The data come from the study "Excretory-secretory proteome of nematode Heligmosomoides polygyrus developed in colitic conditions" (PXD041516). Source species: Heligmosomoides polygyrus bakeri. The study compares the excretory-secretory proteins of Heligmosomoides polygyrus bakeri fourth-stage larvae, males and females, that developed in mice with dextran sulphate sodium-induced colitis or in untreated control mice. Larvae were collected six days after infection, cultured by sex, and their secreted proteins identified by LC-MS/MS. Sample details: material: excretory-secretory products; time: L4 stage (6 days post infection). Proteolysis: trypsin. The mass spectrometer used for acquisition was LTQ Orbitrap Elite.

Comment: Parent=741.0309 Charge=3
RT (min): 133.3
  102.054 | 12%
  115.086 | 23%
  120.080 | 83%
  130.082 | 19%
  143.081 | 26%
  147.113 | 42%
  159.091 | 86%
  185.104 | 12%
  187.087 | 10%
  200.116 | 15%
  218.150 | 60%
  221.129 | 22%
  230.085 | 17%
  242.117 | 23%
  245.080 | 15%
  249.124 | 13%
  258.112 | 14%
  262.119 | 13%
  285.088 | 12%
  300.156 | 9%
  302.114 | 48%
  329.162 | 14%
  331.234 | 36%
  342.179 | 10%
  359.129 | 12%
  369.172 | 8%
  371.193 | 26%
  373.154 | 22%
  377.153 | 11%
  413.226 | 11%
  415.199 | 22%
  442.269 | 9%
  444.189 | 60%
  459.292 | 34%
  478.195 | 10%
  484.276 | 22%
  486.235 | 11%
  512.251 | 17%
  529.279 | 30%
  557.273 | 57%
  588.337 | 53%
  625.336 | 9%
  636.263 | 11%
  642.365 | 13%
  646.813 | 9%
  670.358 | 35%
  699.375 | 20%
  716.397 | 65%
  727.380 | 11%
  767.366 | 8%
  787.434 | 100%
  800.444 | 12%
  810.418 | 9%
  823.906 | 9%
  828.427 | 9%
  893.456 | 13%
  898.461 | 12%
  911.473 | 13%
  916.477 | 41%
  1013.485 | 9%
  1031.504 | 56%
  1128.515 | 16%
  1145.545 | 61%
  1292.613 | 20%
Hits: {"AAWDLLGTTFNDEAQQ(deam)QLAK": 0.95}
Formula: C98H149N25O34
Monoisotopic mass: 2220.0699 Da
Precursor error: +0.4 ppm
Share of listed intensity explained: 83%
Bond coverage: 18 of 19
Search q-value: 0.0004
Protein's organism: Heligmosomoides polygyrus
Explained peaks:
  102.054 | 12% (E immonium)
  115.086 | 23% (a_2)
  120.080 | 83% (F immonium)
  130.082 | 19% (?)
  143.081 | 26% (b_2)
  147.113 | 42% (y_1)
  159.091 | 86% (W immonium)
  185.104 | 12% (?)
  187.087 | 10% (?)
  200.116 | 15% (?)
  218.150 | 60% (y_2)
  221.129 | 22% (int(TF-CO))
  230.085 | 17% (?)
  242.117 | 23% (?)
  245.080 | 15% (int(DE))
  249.124 | 13% (int(TF))
  258.112 | 14% (?)
  262.119 | 13% (int(FN))
  285.088 | 12% (?)
  300.156 | 9% (?)
  302.114 | 48% (int(WD))
  329.162 | 14% (b_3)
  331.234 | 36% (y_3)
  342.179 | 10% (?)
  359.129 | 12% (?)
  369.172 | 8% (?)
  371.193 | 26% (int(Q(deam)QL))
  373.154 | 22% (int(AWD))
  377.153 | 11% (?)
  413.226 | 11% (?)
  415.199 | 22% (int(WDL))
  442.269 | 9% (y_4-NH3)
  444.189 | 60% (b_4)
  459.292 | 34% (y_4)
  478.195 | 10% (int(TFND))
  484.276 | 22% (?)
  486.235 | 11% (int(AWDL))
  512.251 | 17% (?)
  529.279 | 30% (a_5)
  557.273 | 57% (b_5)
  588.337 | 53% (y_5)
  625.336 | 9% (?)
  636.263 | 11% (?)
  642.365 | 13% (a_6)
  646.813 | 9% (y_11^2)
  670.358 | 35% (b_6)
  699.375 | 20% (y_6-NH3)
  716.397 | 65% (y_6)
  727.380 | 11% (b_7)
  767.366 | 8% (y_14-H2O^2)
  787.434 | 100% (y_7)
  800.444 | 12% (?)
  810.418 | 9% (b_8-H2O)
  823.906 | 9% (y_15-H2O^2)
  828.427 | 9% (b_8)
  893.456 | 13% (?)
  898.461 | 12% (y_8-H2O)
  911.473 | 13% (b_9-H2O)
  916.477 | 41% (y_8)
  1013.485 | 9% (y_9-H2O)
  1031.504 | 56% (y_9)
  1128.515 | 16% (y_10-NH3)
  1145.545 | 61% (y_10)
  1292.613 | 20% (y_11)